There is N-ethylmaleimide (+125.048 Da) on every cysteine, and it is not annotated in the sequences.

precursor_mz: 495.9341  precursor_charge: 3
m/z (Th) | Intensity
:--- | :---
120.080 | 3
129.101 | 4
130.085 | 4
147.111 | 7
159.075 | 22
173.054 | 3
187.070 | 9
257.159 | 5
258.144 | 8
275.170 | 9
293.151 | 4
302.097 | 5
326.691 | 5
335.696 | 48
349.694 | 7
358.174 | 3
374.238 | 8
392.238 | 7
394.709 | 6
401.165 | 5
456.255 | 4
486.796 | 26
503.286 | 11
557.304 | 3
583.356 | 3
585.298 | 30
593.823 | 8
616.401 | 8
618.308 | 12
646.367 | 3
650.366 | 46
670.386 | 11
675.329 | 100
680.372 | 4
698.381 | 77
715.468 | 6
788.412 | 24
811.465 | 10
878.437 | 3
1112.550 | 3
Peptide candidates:
* DALRELLGDEVQK: 0.99
Mods: none | Formula: C63H108N18O23 | Theoretical neutral mass: 1484.7835 Da | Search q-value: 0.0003
Fragment ions: {"y1+": 147.111, "y2+": 275.170, "y3+": 374.238, "y4+": 503.286, "y5+": 618.308, "y6+": 675.329, "y7+": 788.412, "y7++": 394.709, "y10++": 593.823, "y11++": 650.366, "b2+": 187.070, "b4+": 456.255, "b5+": 585.298, "b5++": 293.151, "b6+": 698.381, "b6++": 349.694, "b7+": 811.465, "b10+": 1112.550, "y1-H2O+": 129.101, "y1-NH3+": 130.085, "y2-H2O+": 257.159, "y2-NH3+": 258.144, "b6-H2O+": 680.372, "a2+": 159.075, "a5+": 557.304, "a6+": 670.386, "int(GD)": 173.054, "int(GDE)": 302.097, "int(GDEV)": 401.165}

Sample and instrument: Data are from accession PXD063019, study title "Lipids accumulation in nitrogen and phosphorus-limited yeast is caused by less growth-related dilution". Species in the dataset: Yarrowia lipolytica and Rhodotorula toruloides. Experimental condition: strain: IFO0880; material: cells; method: label-free data-dependent acquisition, Orbitrap Fusion Lumos. Protease for the digest: trypsin. Fragmentation method: HCD.